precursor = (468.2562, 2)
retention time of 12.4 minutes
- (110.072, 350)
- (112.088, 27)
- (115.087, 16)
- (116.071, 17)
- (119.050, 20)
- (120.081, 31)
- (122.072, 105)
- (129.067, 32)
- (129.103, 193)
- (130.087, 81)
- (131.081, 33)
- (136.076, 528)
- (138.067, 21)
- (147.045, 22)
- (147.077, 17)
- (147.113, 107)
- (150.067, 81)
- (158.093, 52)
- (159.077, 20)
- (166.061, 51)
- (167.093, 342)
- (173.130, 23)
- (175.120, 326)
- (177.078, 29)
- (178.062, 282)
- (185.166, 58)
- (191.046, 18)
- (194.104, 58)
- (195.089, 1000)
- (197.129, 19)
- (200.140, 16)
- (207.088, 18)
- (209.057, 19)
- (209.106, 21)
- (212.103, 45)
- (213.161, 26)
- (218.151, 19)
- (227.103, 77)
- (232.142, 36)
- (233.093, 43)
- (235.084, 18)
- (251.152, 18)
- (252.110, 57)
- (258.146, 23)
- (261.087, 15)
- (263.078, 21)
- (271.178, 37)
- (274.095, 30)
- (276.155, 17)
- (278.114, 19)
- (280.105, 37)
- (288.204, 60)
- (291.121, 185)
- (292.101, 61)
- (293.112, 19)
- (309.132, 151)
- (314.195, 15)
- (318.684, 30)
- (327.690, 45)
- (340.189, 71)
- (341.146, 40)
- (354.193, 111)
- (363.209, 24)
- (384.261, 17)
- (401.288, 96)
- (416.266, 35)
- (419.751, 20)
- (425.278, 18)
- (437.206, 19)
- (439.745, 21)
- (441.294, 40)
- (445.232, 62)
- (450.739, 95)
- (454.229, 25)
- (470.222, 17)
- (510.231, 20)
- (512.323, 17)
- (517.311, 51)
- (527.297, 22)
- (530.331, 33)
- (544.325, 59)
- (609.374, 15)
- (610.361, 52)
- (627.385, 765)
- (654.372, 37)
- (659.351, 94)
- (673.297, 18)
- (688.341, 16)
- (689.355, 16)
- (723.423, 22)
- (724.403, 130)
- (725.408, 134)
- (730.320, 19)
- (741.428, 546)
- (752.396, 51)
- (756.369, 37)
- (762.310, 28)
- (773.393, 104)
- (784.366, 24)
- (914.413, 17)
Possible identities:
1) GHNPEIIR	99%
Modifications: none; Monoisotopic mass: 934.4985 Da; Intensity explained: 57%; Backbone bonds with an ion: 7 of 7; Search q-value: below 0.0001; Order not fixed by the main ion series: none
Explained peaks:
110.07,imm H
112.09,imm R-NH3
158.09,y(1)-NH3
167.09,a(2)
175.12,y(1)
177.08,b(2)-H2O
195.09,b(2)
212.10,int(NP)
227.10,int(PE)
252.11,int(HN)
271.18,y(2)-NH3
288.20,y(2)
291.12,b(3)-H2O
292.10,b(3)-NH3
309.13,b(3)
314.20,y(5)^2+
340.19,int(PEI)
341.15,int(NPE)
384.26,y(3)-NH3
401.29,y(3)
439.75,y(7)^2+
454.23,int(NPEI)
512.32,y(4)-H2O
530.33,y(4)
609.37,y(5)-H2O
610.36,y(5)-NH3
627.39,y(5)
723.42,y(6)-H2O
724.40,y(6)-NH3
741.43,y(6)
Probably mixed in: YNDQQLR/2 at m/z 468.73, with b(2) 278.11, y(3) 416.27, y(4) 544.33, y(5) 659.35, y(6) 773.39

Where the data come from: Digest: trypsin. Fragmentation used: HCD.